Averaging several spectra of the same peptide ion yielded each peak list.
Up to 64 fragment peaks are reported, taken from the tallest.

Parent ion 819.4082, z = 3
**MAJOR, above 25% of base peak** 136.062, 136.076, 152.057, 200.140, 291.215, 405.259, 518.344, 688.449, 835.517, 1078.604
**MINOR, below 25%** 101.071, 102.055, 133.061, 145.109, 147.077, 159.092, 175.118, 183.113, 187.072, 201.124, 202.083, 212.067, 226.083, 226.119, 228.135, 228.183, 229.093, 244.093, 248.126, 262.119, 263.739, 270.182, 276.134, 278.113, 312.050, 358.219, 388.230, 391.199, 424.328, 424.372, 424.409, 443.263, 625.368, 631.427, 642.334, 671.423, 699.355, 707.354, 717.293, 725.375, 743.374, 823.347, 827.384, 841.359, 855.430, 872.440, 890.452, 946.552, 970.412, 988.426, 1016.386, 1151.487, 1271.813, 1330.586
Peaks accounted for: 291.22 y1 | 405.26 y2 | 518.34 y3 | 631.43 y4 | 688.45 y5 | 835.52 y6 | 1078.60 y8 | 358.22 b2 | 841.36 b6 | 988.43 b7 | 1151.49 b8 | 388.23 y2-NH3 | 671.42 y5-NH3 | 946.55 y7-NH3 | 642.33 b5-H3PO4 | 823.35 b6-H2O | 890.45 b7-H3PO4 | 970.41 b7-H2O | 200.14 internal-NI-CO | 228.14 internal-NI | 244.09 internal-DQ | 276.13 internal-QF | 278.11 internal-YN | 391.20 internal-YNI | 101.07 Imm-Q | 136.08 Imm-Y | 145.11 tag ion
Peptide call: [iTRAQ4plex]-VNTS[Phospho]NTFYNIDQFGLLNK[iTRAQ4plex] - 70% / [iTRAQ4plex]-VNT[Phospho]SNTFYNIDQFGLLNK[iTRAQ4plex] - 25%

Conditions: The sample is from Plasmodium falciparum. Precursors were fragmented using HCD.